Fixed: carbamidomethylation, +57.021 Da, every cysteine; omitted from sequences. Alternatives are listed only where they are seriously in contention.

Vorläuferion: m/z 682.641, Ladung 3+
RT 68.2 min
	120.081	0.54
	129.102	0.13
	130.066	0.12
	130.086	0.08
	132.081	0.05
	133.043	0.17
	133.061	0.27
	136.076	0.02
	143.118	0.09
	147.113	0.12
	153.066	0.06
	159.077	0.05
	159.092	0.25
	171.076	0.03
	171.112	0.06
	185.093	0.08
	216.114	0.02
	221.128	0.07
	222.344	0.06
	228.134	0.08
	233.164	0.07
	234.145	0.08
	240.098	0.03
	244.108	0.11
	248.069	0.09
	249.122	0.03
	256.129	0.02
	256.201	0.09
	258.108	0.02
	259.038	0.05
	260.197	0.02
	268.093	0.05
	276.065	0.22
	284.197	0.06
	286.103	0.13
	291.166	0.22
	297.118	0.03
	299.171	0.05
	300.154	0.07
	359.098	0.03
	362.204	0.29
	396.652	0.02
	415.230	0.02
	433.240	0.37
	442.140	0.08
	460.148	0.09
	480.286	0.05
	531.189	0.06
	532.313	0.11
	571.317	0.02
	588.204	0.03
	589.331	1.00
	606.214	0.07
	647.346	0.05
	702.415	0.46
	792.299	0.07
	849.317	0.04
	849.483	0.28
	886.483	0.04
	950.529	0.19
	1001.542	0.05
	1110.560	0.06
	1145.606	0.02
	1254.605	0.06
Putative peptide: DCTTAGWGSCTFIGVAAGSK, confident
PTMs: only the fixed ones
Elemental formula: C86H132N24O30S2
Calculated monoisotopic mass: 2044.8983 Da
What each peak is:
	120.081	0.54 <immonium F>
	129.102	0.13 <y1-H2O>
	130.066	0.12 <unassigned>
	130.086	0.08 <y1-NH3>
	132.081	0.05 <unassigned>
	133.043	0.17 <immonium C(cam)>
	133.061	0.27 <unassigned>
	136.076	0.02 <unassigned>
	143.118	0.09 <internal IG-CO>
	147.113	0.12 <y1>
	153.066	0.06 <unassigned>
	159.077	0.05 <unassigned>
	159.092	0.25 <immonium W>
	171.076	0.03 <unassigned>
	171.112	0.06 <internal IG>
	185.093	0.08 <unassigned>
	216.114	0.02 <internal GW-CO>
	221.128	0.07 <internal TF-CO>
	222.344	0.06 <unassigned>
	228.134	0.08 <internal GVA>
	233.164	0.07 <unassigned>
	234.145	0.08 <y2>
	240.098	0.03 <unassigned>
	244.108	0.11 <internal GW>
	248.069	0.09 <a2>
	249.122	0.03 <internal TF>
	256.129	0.02 <unassigned>
	256.201	0.09 <unassigned>
	258.108	0.02 <unassigned>
	259.038	0.05 <unassigned>
	260.197	0.02 <unassigned>
	268.093	0.05 <unassigned>
	276.065	0.22 <b2>
	284.197	0.06 <unassigned>
	286.103	0.13 <unassigned>
	291.166	0.22 <y3>
	297.118	0.03 <unassigned>
	299.171	0.05 <internal GVAA>
	300.154	0.07 <unassigned>
	359.098	0.03 <b3-H2O>
	362.204	0.29 <y4>
	396.652	0.02 <unassigned>
	415.230	0.02 <y5-H2O>
	433.240	0.37 <y5>
	442.140	0.08 <unassigned>
	460.148	0.09 <b4-H2O>
	480.286	0.05 <unassigned>
	531.189	0.06 <b5-H2O>
	532.313	0.11 <y6>
	571.317	0.02 <y7-H2O>
	588.204	0.03 <b6-H2O>
	589.331	1.00 <y7>
	606.214	0.07 <b6>
	647.346	0.05 <unassigned>
	702.415	0.46 <y8>
	792.299	0.07 <b7>
	849.317	0.04 <b8>
	849.483	0.28 <y9>
	886.483	0.04 <unassigned>
	950.529	0.19 <y10>
	1001.542	0.05 <unassigned>
	1110.560	0.06 <y11>
	1145.606	0.02 <unassigned>
	1254.605	0.06 <y13>

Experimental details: Source organism: Homo sapiens. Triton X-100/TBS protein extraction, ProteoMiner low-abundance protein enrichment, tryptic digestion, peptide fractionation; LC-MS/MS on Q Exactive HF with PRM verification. Experimental condition: material: liver tissue; method: LC-MS/MS, Q Exactive HF. The fragmentation method was HCD.